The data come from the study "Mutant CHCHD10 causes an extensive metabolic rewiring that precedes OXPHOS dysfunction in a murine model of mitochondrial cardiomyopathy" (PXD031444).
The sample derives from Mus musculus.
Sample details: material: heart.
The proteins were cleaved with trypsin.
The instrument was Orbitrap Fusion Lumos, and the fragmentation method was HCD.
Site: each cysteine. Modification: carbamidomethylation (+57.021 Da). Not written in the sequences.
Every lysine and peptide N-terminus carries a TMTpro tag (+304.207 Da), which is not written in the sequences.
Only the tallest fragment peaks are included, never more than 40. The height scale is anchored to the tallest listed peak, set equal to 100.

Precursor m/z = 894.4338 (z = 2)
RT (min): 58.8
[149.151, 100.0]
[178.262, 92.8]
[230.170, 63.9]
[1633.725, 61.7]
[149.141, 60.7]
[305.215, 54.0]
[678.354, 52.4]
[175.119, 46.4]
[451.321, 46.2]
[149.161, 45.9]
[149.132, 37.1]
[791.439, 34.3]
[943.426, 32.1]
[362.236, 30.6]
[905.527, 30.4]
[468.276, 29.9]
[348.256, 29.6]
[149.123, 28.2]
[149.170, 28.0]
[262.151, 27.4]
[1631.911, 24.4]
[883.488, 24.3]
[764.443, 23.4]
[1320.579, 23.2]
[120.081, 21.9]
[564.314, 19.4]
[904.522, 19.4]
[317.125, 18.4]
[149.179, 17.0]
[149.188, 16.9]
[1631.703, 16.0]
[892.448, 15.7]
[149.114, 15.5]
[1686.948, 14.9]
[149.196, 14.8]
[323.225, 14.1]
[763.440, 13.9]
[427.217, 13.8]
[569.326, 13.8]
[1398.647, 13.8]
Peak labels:
ion	m/z
y1 +R	175.119
y2 +S	262.151
y7	943.426
y10 +TFE	1320.579
b1 +Y	468.276
b2 +T	569.326
F immonium	120.081
whole tag	305.215
Top candidate: YTFENFQYESR (99%)
Precursor error: +2.4 ppm
Matched intensity: 19%
Bonds covered: 5 of 10
Protein match: Myozenin-2 (Myoz2, Q9JJW5)
Organism: Mus musculus
Observed mass: 1786.853 Da
Residues the ladder does not order: F3-E4, N5-E9